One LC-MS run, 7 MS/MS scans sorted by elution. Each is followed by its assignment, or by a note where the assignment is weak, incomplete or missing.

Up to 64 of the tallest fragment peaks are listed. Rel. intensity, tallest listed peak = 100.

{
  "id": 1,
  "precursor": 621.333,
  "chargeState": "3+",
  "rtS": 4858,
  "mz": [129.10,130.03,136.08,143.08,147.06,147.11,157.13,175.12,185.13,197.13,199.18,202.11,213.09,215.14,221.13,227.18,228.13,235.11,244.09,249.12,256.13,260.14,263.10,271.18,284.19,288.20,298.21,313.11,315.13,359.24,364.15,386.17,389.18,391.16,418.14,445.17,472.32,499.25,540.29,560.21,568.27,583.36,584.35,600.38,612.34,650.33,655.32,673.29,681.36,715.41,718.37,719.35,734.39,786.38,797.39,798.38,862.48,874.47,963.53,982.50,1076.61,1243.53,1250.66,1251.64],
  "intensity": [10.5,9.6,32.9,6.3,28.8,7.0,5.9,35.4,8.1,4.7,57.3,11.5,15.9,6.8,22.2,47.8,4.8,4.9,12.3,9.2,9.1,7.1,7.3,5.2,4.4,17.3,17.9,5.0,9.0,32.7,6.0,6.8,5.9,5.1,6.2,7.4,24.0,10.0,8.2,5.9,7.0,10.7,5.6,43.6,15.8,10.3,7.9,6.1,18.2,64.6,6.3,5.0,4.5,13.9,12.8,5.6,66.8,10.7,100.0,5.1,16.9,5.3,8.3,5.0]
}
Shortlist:
  ILAAGGEC[Propionamide]ITFDQLALR (good)
Annotated peaks:
- 175.12: y_1+
- 288.20: y_2+
- 359.24: y_3+
- 472.32: y_4+
- 600.38: y_5+
- 715.41: y_6+
- 862.48: y_7+
- 963.53: y_8+
- 1076.61: y_9+
- 1250.66: y_10+
- 227.18: b_2+
- 298.21: b_3+
- 612.34: b_7+
- 786.38: b_8+
- 271.18: y_2-NH3+
- 583.36: y_5-NH3+
- 982.50: b_10-H2O+
- 199.18: a_2+
- 143.08: AA internal
- 157.13: LA-CO internal
- 185.13: LA internal
- 197.13: IT-H2O internal
- 215.14: IT internal
- 221.13: TF-CO internal
- 235.11: FD-CO internal
- 244.09: DQ internal
- 249.12: TF internal
- 263.10: FD internal
- 315.13: AGGE internal
- 364.15: TFD internal
- 389.18: C[Propionamide]IT internal
- 391.16: FDQ internal
- 418.14: GGEC[Propionamide] internal

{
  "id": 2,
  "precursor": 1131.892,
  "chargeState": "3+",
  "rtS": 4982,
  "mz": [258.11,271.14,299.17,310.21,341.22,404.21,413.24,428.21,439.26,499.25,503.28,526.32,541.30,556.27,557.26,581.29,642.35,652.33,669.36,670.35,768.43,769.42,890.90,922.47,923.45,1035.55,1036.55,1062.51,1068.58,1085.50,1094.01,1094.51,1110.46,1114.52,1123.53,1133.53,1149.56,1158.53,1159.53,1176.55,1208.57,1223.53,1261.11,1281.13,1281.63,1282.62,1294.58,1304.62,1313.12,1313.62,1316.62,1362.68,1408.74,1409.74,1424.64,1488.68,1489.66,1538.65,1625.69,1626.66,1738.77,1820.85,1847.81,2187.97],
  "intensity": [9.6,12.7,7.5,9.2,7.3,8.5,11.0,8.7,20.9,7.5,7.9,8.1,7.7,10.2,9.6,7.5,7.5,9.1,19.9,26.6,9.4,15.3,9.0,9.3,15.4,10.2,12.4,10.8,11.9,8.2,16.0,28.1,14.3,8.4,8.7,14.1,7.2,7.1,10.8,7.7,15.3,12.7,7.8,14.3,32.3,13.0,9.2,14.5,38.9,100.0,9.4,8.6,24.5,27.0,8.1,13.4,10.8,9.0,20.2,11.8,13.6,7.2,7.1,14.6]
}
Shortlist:
  AVQEAGLVPIVEPEILMDGDHNM[Oxidation]ATTAAVQEK with an M+1 precursor (tentative)
Annotated peaks:
- 404.21: y_3+
- 503.28: y_4+
- 1316.62: y_12+
- 1488.68: y_14+
- 1847.81: y_17+
- 1094.01: y_20++
- 1158.53: y_21++
- 1313.12: y_24++
- 1362.68: y_25++
- 299.17: b_3+
- 428.21: b_4+
- 499.25: b_5+
- 556.27: b_6+
- 669.36: b_7+
- 768.43: b_8+
- 581.29: y_11-H2O++
- 1085.50: y_20-NH3++
- 1281.13: y_24-CH4SO++
- 1304.62: y_24-NH3++
- 652.33: b_7-NH3+
- 258.11: EAG internal
- 310.21: LVP internal
- 341.22: AGLV internal
- 439.26: PIVE internal
- 1094.51: y_20++ 13C
- 1281.63: y_24-CH4SO++ 13C
- 1313.62: y_24++ 13C

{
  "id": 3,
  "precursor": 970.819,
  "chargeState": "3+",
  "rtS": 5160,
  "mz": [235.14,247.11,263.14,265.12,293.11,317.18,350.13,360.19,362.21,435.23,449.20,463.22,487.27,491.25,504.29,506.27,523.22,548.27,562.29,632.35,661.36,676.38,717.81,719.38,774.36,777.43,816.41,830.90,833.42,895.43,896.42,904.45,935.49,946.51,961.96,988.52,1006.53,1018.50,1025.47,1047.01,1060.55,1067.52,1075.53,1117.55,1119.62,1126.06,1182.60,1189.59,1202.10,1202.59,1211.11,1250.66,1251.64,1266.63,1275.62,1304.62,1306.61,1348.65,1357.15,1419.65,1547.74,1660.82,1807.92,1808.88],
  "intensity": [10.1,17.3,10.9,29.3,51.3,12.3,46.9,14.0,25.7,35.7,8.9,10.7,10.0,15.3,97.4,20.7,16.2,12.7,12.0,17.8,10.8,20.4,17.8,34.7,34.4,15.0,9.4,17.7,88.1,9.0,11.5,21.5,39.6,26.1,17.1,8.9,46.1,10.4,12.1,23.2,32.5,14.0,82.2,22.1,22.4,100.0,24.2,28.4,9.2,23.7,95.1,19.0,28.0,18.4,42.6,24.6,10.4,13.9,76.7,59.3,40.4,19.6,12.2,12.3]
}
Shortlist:
  VM[Oxidation]LM[Dioxidation]PEDKPETDLIMIATGTGIAPYR (good)
Annotated peaks:
- 435.23: y_3+
- 506.27: y_4+
- 676.38: y_6+
- 777.43: y_7+
- 935.49: y_9+
- 1006.53: y_10+
- 1119.62: y_11+
- 1250.66: y_12+
- 247.11: b_2+
- 360.19: b_3+
- 523.22: b_4+
- 717.81: b_12++
- 774.36: b_13++
- 830.90: b_14++
- 896.42: b_15++
- 1067.52: b_19++
- 988.52: y_10-H2O+

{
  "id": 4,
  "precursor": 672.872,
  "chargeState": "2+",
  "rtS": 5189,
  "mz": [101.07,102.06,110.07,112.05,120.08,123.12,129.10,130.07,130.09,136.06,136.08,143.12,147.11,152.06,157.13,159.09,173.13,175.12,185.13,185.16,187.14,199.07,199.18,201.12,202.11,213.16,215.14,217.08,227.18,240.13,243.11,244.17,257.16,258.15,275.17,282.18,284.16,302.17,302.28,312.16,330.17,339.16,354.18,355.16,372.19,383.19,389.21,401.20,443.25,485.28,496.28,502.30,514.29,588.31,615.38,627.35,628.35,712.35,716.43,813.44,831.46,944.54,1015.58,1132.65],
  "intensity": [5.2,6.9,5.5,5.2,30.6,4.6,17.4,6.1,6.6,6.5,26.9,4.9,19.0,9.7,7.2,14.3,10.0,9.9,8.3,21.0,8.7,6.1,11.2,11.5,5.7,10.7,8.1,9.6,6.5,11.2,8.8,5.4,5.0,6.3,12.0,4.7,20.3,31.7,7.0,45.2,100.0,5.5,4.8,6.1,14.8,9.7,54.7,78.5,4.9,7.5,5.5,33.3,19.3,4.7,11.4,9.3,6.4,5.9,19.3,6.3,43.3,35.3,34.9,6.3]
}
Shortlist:
  [Formyl]-TSIALDTIINQK (good)
Annotated peaks:
- 147.11: y_1+
- 275.17: y_2+
- 389.21: y_3+
- 502.30: y_4+
- 615.38: y_5+
- 716.43: y_6+
- 831.46: y_7+
- 944.54: y_8+
- 1015.58: y_9+
- 217.08: b_2+
- 330.17: b_3+
- 401.20: b_4+
- 514.29: b_5+
- 129.10: y_1-H2O+
- 130.09: y_1-NH3+
- 257.16: y_2-H2O+
- 258.15: y_2-NH3+
- 372.19: y_3-NH3+
- 485.28: y_4-NH3+
- 813.44: y_7-H2O+
- 199.07: b_2-H2O+
- 312.16: b_3-H2O+
- 383.19: b_4-H2O+
- 496.28: b_5-H2O+
- 712.35: b_7-H2O+
- 102.06: a_1+
- 302.17: a_3+
- 157.13: IA-CO internal
- 173.13: SI-CO internal
- 185.13: IA internal
- 187.14: TI-CO internal
- 199.18: II-CO internal
- 201.12: SI internal
- 215.14: TI internal
- 227.18: II internal
- 243.11: NQ internal
- 443.25: LDTI internal
- 101.07: imm Q

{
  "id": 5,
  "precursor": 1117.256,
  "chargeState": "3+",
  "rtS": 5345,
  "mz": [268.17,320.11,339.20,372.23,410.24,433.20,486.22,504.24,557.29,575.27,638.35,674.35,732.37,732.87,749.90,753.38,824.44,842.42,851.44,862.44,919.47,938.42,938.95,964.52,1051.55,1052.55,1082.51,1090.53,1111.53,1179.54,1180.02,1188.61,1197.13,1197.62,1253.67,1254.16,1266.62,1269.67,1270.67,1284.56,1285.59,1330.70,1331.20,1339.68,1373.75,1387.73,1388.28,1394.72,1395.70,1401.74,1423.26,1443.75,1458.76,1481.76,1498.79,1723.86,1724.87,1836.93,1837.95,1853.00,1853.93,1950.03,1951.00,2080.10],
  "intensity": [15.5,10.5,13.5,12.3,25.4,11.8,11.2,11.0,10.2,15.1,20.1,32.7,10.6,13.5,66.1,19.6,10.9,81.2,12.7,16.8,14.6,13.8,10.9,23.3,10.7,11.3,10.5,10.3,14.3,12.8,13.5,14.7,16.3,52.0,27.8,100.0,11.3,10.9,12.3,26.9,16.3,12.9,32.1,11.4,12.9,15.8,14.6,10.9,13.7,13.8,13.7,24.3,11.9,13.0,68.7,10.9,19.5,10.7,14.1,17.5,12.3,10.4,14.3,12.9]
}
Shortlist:
  AGVASQISHISTGGGASLELLEGKELPGIAALDDA with an M+2 precursor (good)
Annotated peaks:
- 320.11: y_3+
- 433.20: y_4+
- 504.24: y_5+
- 575.27: y_6+
- 842.42: y_9+
- 1269.67: y_13+
- 851.44: b_9+
- 964.52: b_10+
- 1051.55: b_11+
- 1394.72: b_16+
- 1481.76: b_17+
- 1723.86: b_19+
- 862.44: b_19++
- 1836.93: b_20+
- 1950.03: b_21+
- 1197.13: b_25++
- 1253.67: b_26++
- 1330.70: b_28++
- 486.22: y_5-H2O+
- 732.37: b_17-H2O++
- 732.87: b_17-NH3++
- 1188.61: b_25-NH3++
- 268.17: LPG internal
- 339.20: PGIA internal
- 410.24: PGIAA internal
- 1052.55: b_11+ 13C
- 1197.62: b_25++ 13C
- 1254.16: b_26++ 13C
- 1270.67: y_13+ 13C
- 1331.20: b_28++ 13C
- 1724.87: b_19+ 13C
- 1837.95: b_20+ 13C

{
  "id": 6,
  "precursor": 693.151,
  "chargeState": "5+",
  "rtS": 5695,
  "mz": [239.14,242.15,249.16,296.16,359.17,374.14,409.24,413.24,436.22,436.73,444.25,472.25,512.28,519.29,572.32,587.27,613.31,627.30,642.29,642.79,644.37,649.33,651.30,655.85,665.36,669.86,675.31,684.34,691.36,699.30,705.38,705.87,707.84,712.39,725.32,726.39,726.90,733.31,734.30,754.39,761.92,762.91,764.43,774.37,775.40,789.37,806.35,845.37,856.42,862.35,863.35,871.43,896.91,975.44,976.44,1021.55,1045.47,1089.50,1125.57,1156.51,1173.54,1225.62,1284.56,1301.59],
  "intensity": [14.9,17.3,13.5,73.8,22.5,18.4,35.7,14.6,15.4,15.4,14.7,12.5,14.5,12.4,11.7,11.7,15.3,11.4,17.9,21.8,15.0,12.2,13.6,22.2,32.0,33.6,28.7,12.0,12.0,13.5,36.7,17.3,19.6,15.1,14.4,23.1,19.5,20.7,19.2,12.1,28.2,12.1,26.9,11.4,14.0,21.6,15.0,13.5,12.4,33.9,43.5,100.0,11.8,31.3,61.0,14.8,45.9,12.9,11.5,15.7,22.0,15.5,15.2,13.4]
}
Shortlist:
  DLGEEHFKGLVLIAFSQYLQQC[Propionamide]PFDEHVK (good)
Annotated peaks:
- 512.28: y_4+
- 627.30: y_5+
- 774.37: y_6+
- 871.43: y_7+
- 436.22: y_7++
- 1045.47: y_8+
- 1173.54: y_9+
- 587.27: y_9++
- 1301.59: y_10+
- 651.30: y_10++
- 707.84: y_11++
- 789.37: y_12++
- 896.91: y_14++
- 1225.62: b_11+
- 613.31: b_11++
- 669.86: b_12++
- 726.39: b_13++
- 761.92: b_14++
- 1156.51: y_9-NH3+
- 1284.56: y_10-NH3+
- 642.29: y_10-H2O++
- 642.79: y_10-NH3++
- 725.32: PFDEHV internal

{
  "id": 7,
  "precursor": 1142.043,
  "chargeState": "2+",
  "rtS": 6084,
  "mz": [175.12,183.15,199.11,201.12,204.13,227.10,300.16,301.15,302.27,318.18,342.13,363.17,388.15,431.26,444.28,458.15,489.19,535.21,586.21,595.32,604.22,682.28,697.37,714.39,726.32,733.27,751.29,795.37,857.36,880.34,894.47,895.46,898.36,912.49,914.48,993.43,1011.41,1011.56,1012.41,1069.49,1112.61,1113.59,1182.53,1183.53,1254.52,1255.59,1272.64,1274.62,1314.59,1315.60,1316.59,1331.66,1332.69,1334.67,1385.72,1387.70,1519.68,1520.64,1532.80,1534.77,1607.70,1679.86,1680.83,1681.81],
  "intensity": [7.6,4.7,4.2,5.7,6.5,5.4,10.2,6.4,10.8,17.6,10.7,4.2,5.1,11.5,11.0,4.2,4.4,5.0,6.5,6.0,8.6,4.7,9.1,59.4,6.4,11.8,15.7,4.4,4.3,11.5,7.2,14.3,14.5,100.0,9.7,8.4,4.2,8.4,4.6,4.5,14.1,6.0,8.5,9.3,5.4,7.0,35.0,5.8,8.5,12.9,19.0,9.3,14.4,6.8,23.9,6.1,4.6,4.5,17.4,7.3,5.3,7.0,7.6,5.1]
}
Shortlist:
  DTN[Deamidated]GSQFFIC[Carbamidomethyl]TVPTPWLNGK (fair)
  DTNGSQ[Deamidated]FFIC[Carbamidomethyl]TVPTPWLNGK (speculative)
Annotated peaks for the first candidate:
- 204.13: y_2+
- 318.18: y_3+
- 431.26: y_4+
- 714.39: y_6+
- 912.49: y_8+
- 1011.56: y_9+
- 1112.61: y_10+
- 1272.64: y_11+
- 1385.72: y_12+
- 1532.80: y_13+
- 1679.86: y_14+
- 604.22: b_6+
- 751.29: b_7+
- 898.36: b_8+
- 301.15: y_3-NH3+
- 697.37: y_6-NH3+
- 895.46: y_8-NH3+
- 458.15: b_5-H2O+
- 586.21: b_6-H2O+
- 733.27: b_7-H2O+
- 880.34: b_8-H2O+
- 993.43: b_9-H2O+
- 199.11: PT internal
- 201.12: TV internal
- 363.17: SQF internal
- 388.15: N[Deamidated]GSQ internal
- 595.32: PTPWL internal

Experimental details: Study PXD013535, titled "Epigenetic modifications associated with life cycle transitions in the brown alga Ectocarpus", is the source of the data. Source species: Ectocarpus siliculosus. The sample: strain: Ec32; material: histones from isolated nuclei; extract: acid-extracted histones, SDS-PAGE gel band, protease digest. The digestion used trypsin. Fragmentation: HCD; instrument: Q Exactive HF-X.